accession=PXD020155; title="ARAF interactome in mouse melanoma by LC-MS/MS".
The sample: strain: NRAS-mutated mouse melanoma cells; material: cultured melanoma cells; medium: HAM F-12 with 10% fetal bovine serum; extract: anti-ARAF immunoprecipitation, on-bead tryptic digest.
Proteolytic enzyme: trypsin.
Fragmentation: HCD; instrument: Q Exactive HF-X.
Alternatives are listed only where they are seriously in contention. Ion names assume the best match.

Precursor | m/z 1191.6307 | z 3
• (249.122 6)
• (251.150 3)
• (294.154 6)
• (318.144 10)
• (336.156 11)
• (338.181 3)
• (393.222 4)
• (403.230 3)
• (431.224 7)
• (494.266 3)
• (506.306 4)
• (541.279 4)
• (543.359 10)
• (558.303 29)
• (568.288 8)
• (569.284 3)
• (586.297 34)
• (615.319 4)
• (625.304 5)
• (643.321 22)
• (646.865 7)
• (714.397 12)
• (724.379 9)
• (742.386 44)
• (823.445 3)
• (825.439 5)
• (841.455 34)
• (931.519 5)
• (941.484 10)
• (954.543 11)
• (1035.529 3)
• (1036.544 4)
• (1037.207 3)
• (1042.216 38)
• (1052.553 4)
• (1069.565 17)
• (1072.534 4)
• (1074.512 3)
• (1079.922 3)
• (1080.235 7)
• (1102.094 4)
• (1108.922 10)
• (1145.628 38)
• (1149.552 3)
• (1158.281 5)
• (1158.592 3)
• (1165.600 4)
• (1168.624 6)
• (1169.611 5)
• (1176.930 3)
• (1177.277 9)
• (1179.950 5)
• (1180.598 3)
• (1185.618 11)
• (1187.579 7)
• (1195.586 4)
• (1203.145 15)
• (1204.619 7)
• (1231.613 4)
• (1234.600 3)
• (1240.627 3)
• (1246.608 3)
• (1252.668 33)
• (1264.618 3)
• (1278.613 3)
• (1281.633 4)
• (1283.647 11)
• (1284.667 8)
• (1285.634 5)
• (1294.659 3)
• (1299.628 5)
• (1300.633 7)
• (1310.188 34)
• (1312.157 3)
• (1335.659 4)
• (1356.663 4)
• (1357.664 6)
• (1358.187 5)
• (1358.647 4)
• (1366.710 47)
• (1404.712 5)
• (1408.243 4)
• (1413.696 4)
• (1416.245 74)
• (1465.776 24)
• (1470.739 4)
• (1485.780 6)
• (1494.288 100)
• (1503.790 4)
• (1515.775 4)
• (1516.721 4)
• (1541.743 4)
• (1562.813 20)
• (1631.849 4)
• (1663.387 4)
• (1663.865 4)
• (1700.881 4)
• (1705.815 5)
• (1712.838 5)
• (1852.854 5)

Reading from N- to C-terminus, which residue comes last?
R = arginine.

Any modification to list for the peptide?
No, there is none to report.

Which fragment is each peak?
249.122	b2
251.150	internal LH
294.154	internal HGV
318.144	b3-H2O
336.156	b3
338.181	internal SLH
393.222	internal HGVV
431.224	b4-H2O
506.306	y9-NH3++
543.359	y5
558.303	a5
568.288	b5-H2O
586.297	b5
615.319	a6
625.304	b6-H2O
643.321	b6
646.865	y11++
724.379	b7-H2O
742.386	b7
823.445	b8-H2O
841.455	b8
954.543	b9
1052.553	y18++
1069.565	b10
1079.922	y29+++
1102.094	y19++
1108.922	y30+++
1145.628	y20++
1168.624	b11
1185.618	precursor-H2O+++
1203.145	y21++
1252.668	y22++
1264.618	b23-NH3++
1283.647	b12
1310.188	y23++
1358.187	y24-NH3++
1366.710	y24++
1416.245	y25++
1465.776	y26++
1485.780	y27-NH3++
1494.288	y27++
1503.790	y13-NH3
1515.775	b27++
1562.813	y28++
1631.849	y14-NH3
1712.838	b16

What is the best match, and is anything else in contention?
TFSLHGVVLDVDSVNELVQVETYLRSEGVLVR (0.90)